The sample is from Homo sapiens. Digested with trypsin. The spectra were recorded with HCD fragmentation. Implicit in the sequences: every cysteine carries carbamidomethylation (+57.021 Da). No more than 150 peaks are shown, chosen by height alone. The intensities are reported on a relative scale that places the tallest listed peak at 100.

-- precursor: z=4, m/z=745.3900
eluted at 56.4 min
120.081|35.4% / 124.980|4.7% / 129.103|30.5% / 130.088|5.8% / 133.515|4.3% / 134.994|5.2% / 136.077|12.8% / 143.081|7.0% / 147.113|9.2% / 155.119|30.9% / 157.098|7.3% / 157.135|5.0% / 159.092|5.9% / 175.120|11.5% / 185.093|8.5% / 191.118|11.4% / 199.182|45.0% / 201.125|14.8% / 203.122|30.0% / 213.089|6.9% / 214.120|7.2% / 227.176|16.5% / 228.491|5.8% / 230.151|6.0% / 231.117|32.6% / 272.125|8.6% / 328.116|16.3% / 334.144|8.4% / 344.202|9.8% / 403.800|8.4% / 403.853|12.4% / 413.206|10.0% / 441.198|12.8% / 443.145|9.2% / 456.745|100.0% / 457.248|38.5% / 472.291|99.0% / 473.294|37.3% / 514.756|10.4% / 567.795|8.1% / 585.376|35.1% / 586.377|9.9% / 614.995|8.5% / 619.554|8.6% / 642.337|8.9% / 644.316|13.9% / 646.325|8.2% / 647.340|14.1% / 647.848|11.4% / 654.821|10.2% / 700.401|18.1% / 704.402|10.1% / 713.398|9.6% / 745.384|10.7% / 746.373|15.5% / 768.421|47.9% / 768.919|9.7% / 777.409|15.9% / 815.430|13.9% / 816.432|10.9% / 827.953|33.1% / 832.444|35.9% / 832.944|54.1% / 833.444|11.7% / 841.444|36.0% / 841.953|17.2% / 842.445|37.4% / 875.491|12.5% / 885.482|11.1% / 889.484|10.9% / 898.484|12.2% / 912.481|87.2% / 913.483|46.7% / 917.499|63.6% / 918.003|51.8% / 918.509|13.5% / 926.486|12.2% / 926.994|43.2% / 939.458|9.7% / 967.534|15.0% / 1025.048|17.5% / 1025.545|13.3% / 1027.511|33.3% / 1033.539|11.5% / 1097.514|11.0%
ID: LLETKPEYHSLLQ[Deamidated]ELGVDPDDLPVTR
How sure: strong
Other possibilities: none close
Monoisotopic mass: 2977.5284 Da
Cleavages seen: 10 of 25
Protein match: KICSTOR complex protein ITFG2 (ITFG2, Q969R8)
Protein positions: 397-422
Protein's organism: Homo sapiens
Neutral mass: 2977.531 Da
Peak annotations:
ion	m/z
y8^2	456.745
y4	472.291
y8	912.481
b13-H2O^2	768.421
y8 13C	913.483
a2	199.182
b16^2	926.994
y8^2 13C	457.248
y4 13C	473.294
y5	585.376
y9	1027.511
int GV-CO	129.103
y6	700.401
b2	227.176
int DPD	328.116
int SL	201.125
y7	815.430
imm Y	136.077
int PDDL	441.198
b15^2	898.484
y1	175.120
y7 13C	816.432
b15-H2O^2	889.484
y5 13C	586.377
b13-H2O^2 13C	768.919
int DPDD	443.145
int GVD	272.125
int DP-CO	185.093
int GV	157.098
int DP	213.089
int TK	230.151